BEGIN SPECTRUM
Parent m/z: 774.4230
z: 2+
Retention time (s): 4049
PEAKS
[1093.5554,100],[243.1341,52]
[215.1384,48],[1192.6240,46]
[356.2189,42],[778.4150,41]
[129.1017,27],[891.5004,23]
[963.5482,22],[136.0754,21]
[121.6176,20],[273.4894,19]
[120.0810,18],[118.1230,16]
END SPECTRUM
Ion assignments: 778.4150 -> y6; 891.5004 -> y7 +I; 1093.5554 -> y9 +SD; 1192.6240 -> y10 +V; 243.1341 -> b2 +EI; 356.2189 -> b3 +L; 215.1384 -> a2; 136.0754 -> imm. Y
Ranking:
1. EILVSDIALQYQR (very likely)
Calculated monoisotopic mass: 1546.8355 Da
Precursor error: -2.6 ppm
Share of listed intensity explained: 75%
Bond coverage: 5 of 12
Precursor neutral mass: 1546.831 Da
Order not fixed by the main ion series: E1-I2, S5-D6, A8-R13

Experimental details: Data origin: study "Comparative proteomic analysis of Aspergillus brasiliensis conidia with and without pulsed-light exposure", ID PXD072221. Organism(s): Aspergillus brasiliensis CBS 101740. The sample: strain: CBS 101740; material: conidia; treatment: pulsed light; dose: 1.24 J/cm2. The proteins had been digested by trypsin. The instrument used was Q Exactive HF.